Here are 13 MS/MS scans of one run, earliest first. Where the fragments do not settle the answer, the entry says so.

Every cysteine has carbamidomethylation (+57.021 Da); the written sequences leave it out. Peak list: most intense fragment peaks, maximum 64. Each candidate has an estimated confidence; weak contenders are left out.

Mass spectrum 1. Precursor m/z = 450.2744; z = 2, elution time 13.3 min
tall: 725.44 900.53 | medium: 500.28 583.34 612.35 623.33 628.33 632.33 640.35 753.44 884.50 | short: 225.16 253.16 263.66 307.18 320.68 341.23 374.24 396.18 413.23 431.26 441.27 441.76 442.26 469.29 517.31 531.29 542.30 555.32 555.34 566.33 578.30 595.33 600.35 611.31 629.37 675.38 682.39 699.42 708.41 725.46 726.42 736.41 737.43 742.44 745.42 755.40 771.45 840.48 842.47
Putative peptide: RLAQGGGLK - 0.99
Formula: C38H70N14O11
Calculated monoisotopic mass: 898.5348 Da
Bond coverage: 6 of 8
From protein: Tyrosine--tRNA ligase (tyrS, B8GWL9)
Measured neutral mass: 898.534 Da
Stretches of unproven order: R1-A3
Annotation: 253.16 -> b2-NH3; 263.66 -> b5(2+); 320.68 -> b7(2+); 341.23 -> b3; 374.24 -> y4; 431.26 -> y5; 441.27 -> p-H2O(2+); 441.76 -> p-NH3(2+); 469.29 -> b4; 542.30 -> y6-NH3; 555.34 -> a6; 583.34 -> b6; 612.35 -> a7; 623.33 -> b7-NH3; 640.35 -> b7; 725.44 -> a8; 726.42 -> y8-NH3; 736.41 -> b8-NH3; 753.44 -> b8

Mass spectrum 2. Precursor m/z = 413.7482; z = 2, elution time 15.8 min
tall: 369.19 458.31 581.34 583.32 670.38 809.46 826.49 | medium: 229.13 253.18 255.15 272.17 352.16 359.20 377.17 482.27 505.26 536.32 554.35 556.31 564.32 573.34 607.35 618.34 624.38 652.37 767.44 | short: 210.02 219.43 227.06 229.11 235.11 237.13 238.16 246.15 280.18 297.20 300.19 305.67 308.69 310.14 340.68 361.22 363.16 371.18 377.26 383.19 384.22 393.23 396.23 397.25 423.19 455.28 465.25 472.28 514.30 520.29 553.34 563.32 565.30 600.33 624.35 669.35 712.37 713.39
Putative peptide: RPDLVAR - 0.99
Formula: C35H63N13O10
Calculated monoisotopic mass: 825.4821 Da
Bond coverage: 6 of 6
From protein: L-sorbosone dehydrogenase (CCNA_00817, A0A0H3C4N5)
Measured neutral mass: 825.482 Da
Stretches of unproven order: none
Annotation: 229.13 -> y2-NH3; 237.13 -> b2-NH3; 246.15 -> y2; 352.16 -> b3-NH3; 369.19 -> b3; 458.31 -> y4; 465.25 -> b4-NH3; 482.27 -> b4; 556.31 -> y5-NH3; 563.32 -> b5-H2O; 564.32 -> b5-NH3; 573.34 -> y5; 581.34 -> b5; 624.38 -> a6; 652.37 -> b6; 670.38 -> y6

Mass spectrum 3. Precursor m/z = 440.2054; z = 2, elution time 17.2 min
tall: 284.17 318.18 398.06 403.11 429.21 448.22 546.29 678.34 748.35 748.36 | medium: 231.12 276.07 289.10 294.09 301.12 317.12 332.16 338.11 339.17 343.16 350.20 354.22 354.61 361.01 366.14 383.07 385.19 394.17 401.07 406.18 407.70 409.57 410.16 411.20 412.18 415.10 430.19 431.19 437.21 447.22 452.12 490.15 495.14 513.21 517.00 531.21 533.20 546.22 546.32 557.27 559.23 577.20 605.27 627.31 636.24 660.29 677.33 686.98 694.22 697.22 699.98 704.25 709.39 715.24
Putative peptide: MAMVENGK - 0.99
Formula: C35H62N10O12S2
Calculated monoisotopic mass: 878.3990 Da
Bond coverage: 5 of 7
From protein: TldD/PmbA family protein (CCNA_02915, A0A0H3CB00)
Measured neutral mass: 878.396 Da
Stretches of unproven order: N6-K8
Annotation: 301.12 -> internal ENG; 318.18 -> y3; 339.17 -> y6(2+); 343.16 -> internal VEN; 429.21 -> y4-H2O; 430.19 -> y4-NH3; 447.22 -> y4; 546.29 -> y5; 677.33 -> y6; 748.36 -> y7

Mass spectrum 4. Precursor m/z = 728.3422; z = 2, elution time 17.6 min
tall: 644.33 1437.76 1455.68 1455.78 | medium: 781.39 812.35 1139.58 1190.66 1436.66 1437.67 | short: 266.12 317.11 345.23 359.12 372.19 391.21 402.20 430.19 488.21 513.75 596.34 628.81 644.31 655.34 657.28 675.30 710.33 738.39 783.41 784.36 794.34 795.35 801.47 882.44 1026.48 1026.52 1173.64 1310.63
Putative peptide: SGGDLGSTHPSDAVR - 0.90
Formula: C58H94N20O24
Calculated monoisotopic mass: 1454.6750 Da
Bond coverage: 6 of 14
From protein: Zinc metalloprotease (CCNA_00921, A0A0H3C6T5)
Measured neutral mass: 1454.670 Da
Stretches of unproven order: S1-D4, G6-S7, P10-D12, A13-R15
Annotation: 317.11 -> b4; 345.23 -> y3; 391.21 -> y7(2+); 402.20 -> a5; 430.19 -> b5; 513.75 -> y10(2+); 644.33 -> y6; 657.28 -> b8-H2O; 675.30 -> b8; 781.39 -> y7; 784.36 -> a9; 794.34 -> b9-H2O; 812.35 -> b9; 882.44 -> y8; 1026.48 -> y10; 1139.58 -> y11; 1455.68 -> p

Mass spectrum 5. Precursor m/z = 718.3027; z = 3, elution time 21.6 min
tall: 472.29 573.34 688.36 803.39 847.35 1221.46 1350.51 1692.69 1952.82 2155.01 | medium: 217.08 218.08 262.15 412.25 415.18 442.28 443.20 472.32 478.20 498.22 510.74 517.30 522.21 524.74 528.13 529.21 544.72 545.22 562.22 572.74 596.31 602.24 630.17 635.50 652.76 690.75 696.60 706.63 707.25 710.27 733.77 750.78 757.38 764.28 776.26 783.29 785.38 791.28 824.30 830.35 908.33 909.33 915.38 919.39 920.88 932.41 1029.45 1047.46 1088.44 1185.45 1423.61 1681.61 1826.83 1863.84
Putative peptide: EALM(+15.99)RDDSGDDEDDTPISR - 0.99
Formula: C83H133N25O40S
Calculated monoisotopic mass: 2151.8862 Da
Bond coverage: 10 of 18
From protein: Ribonuclease E (rne, A0A0H3CAR6)
Measured neutral mass: 2151.886 Da
Stretches of unproven order: E1-A2, L3-M4, R5-D7, S8-D10, P16-I17, S18-R19
Annotation: 217.08 -> internal DT; 262.15 -> y2; 415.18 -> b7-H2O(2+); 443.20 -> b4-H2O; 472.29 -> y4; 544.72 -> b10-H2O(2+); 572.74 -> y10-H2O(2+); 573.34 -> y5; 602.24 -> b11-H2O(2+); 688.36 -> y6; 785.38 -> y7-H2O; 803.39 -> y7; 847.35 -> b7; 1029.45 -> y9-H2O; 1047.46 -> y9; 1088.44 -> b10-H2O; 1221.46 -> b11; 1350.51 -> b12; 1681.61 -> b15; 1692.69 -> y15; 1952.82 -> y17

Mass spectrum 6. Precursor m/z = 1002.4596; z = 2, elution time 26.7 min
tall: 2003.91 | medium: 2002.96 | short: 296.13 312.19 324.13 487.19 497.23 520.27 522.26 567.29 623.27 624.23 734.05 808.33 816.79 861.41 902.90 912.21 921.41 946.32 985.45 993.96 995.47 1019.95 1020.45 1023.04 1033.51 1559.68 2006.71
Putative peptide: DAHYHTTGPEIFDQTSGK - 0.60
Measured neutral mass: 2002.905 Da
Annotation: 324.13 -> b3; 487.19 -> b4; 520.27 -> y5; 808.33 -> b7-H2O; 993.96 -> p-NH3(2+); 2003.91 -> p

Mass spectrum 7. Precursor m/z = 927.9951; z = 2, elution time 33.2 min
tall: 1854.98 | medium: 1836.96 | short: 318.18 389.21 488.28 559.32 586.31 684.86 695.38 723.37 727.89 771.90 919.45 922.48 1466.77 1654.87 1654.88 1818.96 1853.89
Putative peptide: TVISANHQANLFAVANGK - 0.90
Formula: C81H131N25O25
Calculated monoisotopic mass: 1853.9748 Da
Bond coverage: 9 of 17
From protein: Phosphonates-binding protein (CCNA_00367, A0A0H3C4D8)
Measured neutral mass: 1853.976 Da
Stretches of unproven order: T1-V2, I3-S4, A5-N6, Q8-A9, N10-F12, N16-K18
Annotation: 318.18 -> y3; 389.21 -> y4; 488.28 -> y5; 559.32 -> y6; 586.31 -> b6; 723.37 -> b7; 727.89 -> y14(2+); 922.48 -> b9; 1466.77 -> b14; 1654.87 -> y16; 1854.98 -> p

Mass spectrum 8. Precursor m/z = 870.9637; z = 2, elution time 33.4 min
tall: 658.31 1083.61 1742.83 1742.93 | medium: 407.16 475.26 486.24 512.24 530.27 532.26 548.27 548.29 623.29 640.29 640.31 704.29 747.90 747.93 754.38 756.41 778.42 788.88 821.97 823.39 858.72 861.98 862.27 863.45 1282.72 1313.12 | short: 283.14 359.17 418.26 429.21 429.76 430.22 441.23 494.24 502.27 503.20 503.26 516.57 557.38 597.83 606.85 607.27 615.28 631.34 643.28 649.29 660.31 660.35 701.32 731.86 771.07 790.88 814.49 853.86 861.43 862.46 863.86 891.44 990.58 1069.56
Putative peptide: TQQTAQPTADAAGLVIR - 0.90
Formula: C73H125N23O26
Calculated monoisotopic mass: 1739.9166 Da
Bond coverage: 5 of 16
From protein: Phosphoglycerate mutase family (CCNA_00509, A0A0H3C4V1)
Measured neutral mass: 1739.913 Da
Stretches of unproven order: T1-Q2, Q3-T4, A5-Q6, P7-A9, D10-A12, G13-R17
Annotation: 429.21 -> internal QQTA; 512.24 -> b5-H2O; 557.38 -> y5; 597.83 -> y12-NH3(2+); 640.31 -> b6-H2O; 658.31 -> b6; 747.90 -> y15-NH3(2+); 756.41 -> y15(2+); 814.49 -> y8; 862.46 -> p-NH3(2+); 1083.61 -> y11; 1282.72 -> y13

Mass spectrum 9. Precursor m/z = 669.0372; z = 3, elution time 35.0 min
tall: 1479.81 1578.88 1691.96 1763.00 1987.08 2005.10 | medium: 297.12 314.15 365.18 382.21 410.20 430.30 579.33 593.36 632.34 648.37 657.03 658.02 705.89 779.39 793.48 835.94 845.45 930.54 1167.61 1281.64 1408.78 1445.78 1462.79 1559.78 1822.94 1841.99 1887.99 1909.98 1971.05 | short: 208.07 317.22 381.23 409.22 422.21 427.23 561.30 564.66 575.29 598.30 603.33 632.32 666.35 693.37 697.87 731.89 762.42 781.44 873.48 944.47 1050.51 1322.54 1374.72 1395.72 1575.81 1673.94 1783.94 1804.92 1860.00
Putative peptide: QNAIVANHNLHSLYLIGK - 0.99
Formula: C90H145N27O25
Calculated monoisotopic mass: 2004.0905 Da
Bond coverage: 10 of 17
From protein: WecG/TagA-family glycosyltransferase HfsJ (hfsJ, A0A0H3C3R6)
Measured neutral mass: 2004.090 Da
Stretches of unproven order: Q1-N2, N7-L10, S12-L13, I16-K18
Annotation: 297.12 -> b3-NH3; 314.15 -> b3; 317.22 -> y3; 409.22 -> b4-H2O; 410.20 -> b4-NH3; 427.23 -> b4; 430.30 -> y4; 593.36 -> y5; 598.30 -> b11-NH3(2+); 693.37 -> b7-H2O; 697.87 -> b13-H2O(2+); 731.89 -> y13-NH3(2+); 779.39 -> b14-H2O(2+); 781.44 -> y14-NH3(2+); 793.48 -> y7; 835.94 -> b15-H2O(2+); 873.48 -> y16-NH3(2+); 930.54 -> y8; 944.47 -> b9-H2O; 1281.64 -> b12-H2O; 1395.72 -> b13-NH3; 1408.78 -> y12; 1462.79 -> y13-NH3; 1479.81 -> y13; 1575.81 -> b14; 1578.88 -> y14; 1673.94 -> y15-H2O; 1691.96 -> y15; 1763.00 -> y16; 1841.99 -> b17-NH3; 1860.00 -> y17-NH3; 2005.10 -> p

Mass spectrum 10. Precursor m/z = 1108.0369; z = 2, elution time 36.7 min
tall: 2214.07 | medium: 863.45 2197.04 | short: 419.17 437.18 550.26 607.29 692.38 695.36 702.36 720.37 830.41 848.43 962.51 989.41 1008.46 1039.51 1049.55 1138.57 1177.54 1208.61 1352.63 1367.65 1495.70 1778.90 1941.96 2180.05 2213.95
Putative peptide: WSYLGIQCGTSVPASSATTTK - 0.99
Formula: C96H151N25O33S
Calculated monoisotopic mass: 2214.0627 Da
Bond coverage: 11 of 20
From protein: Lipoprotein (CCNA_03313, A0A0H3CC11)
Measured neutral mass: 2214.059 Da
Stretches of unproven order: W1-S2, G9-T10, P13-A14, S15-K21
Annotation: 419.17 -> b3-H2O; 437.18 -> b3; 550.26 -> b4; 607.29 -> b5; 692.38 -> a6; 695.36 -> y7; 702.36 -> b6-H2O; 720.37 -> b6; 848.43 -> b7; 863.45 -> y9; 962.51 -> y10; 1008.46 -> b8; 1049.55 -> y11; 1352.63 -> b12; 1367.65 -> y14; 1495.70 -> y15; 1778.90 -> y18; 1941.96 -> y19

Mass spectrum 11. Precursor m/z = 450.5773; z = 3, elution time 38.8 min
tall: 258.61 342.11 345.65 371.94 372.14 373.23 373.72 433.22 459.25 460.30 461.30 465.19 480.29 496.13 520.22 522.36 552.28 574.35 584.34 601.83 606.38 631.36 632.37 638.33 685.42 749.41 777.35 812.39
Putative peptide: FVWGDPGIFRR - 0.90
Formula: C65H92N18O14
Calculated monoisotopic mass: 1348.7040 Da
Bond coverage: 4 of 10
From protein: Metal-dependent hydrolase (CCNA_01406, A0A0H3C6G1)
Measured neutral mass: 1348.710 Da
Stretches of unproven order: G4-D5, P6-R11
Annotation: 373.23 -> y6(2+); 433.22 -> b3; 459.25 -> y8(2+); 552.28 -> y9(2+); 574.35 -> y4-NH3; 601.83 -> y10(2+); 631.36 -> y5-NH3

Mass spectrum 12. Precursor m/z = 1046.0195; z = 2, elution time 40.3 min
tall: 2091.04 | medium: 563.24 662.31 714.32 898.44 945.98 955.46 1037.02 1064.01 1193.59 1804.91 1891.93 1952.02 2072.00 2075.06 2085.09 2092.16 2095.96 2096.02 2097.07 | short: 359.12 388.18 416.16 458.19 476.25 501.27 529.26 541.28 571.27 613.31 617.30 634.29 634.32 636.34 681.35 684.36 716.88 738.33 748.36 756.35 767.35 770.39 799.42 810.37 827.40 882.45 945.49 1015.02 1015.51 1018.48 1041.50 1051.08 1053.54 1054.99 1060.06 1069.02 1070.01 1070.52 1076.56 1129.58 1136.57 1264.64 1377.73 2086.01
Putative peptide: AQSPCAVLAGPYNM(+15.99)ILVDR - 0.90
Formula: C90H147N25O28S2
Calculated monoisotopic mass: 2090.0289 Da
Bond coverage: 6 of 18
From protein: SURF1-like protein (surF1, A0A0H3CD96)
Measured neutral mass: 2090.024 Da
Stretches of unproven order: A1-Q2, P4-V7, P11-R19
Annotation: 714.32 -> b7; 799.42 -> a8; 810.37 -> b8-NH3; 827.40 -> b8; 898.44 -> b9; 955.46 -> b10; 1037.02 -> p-H2O(2+); 1136.57 -> y9; 1193.59 -> y10; 1264.64 -> y11; 1377.73 -> y12; 1804.91 -> y16; 1891.93 -> y17; 2091.04 -> p

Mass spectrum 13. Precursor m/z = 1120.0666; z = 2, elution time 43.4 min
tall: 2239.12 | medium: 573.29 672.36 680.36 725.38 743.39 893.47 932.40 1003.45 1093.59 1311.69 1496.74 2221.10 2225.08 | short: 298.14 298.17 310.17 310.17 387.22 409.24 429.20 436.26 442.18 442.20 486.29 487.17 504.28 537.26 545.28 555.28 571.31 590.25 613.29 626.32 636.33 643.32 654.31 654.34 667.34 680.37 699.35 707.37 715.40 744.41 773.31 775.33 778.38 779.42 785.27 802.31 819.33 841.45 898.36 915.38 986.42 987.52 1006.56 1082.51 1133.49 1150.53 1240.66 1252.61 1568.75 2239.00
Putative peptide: TTLAGEVAPFGLSQAEYELSR - 0.90
Formula: C99H155N25O34
Calculated monoisotopic mass: 2238.1168 Da
Bond coverage: 8 of 20
From protein: Protein NO VEIN C-terminal domain-containing protein (CCNA_01081, A0A0H3C6F8)
Measured neutral mass: 2238.119 Da
Stretches of unproven order: T1-A4, G5-E6, P9-F10, G11-L12, S13-E16, E18-R21
Annotation: 298.17 -> b3-H2O; 387.22 -> b4; 504.28 -> y4; 555.28 -> b6-H2O; 573.29 -> b6; 654.34 -> b7-H2O; 667.34 -> y5; 672.36 -> b7; 715.40 -> a8; 725.38 -> b8-H2O; 743.39 -> b8; 778.38 -> y6-H2O; 987.52 -> b10; 1082.51 -> y9; 1252.61 -> y11; 1496.74 -> y13; 2239.12 -> p

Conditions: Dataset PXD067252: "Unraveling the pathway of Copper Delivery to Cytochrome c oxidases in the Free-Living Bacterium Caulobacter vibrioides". The sample originates from Caulobacter vibrioides NA1000. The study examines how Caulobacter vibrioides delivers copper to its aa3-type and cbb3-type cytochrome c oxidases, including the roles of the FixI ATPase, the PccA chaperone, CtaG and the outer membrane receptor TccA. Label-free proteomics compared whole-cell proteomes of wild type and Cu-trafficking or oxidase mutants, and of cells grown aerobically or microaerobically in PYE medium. Sample conditions: strain: NA1000; material: whole cells. The protein sample was treated with trypsin for digestion. For these measurements the instrument was timsTOF Pro.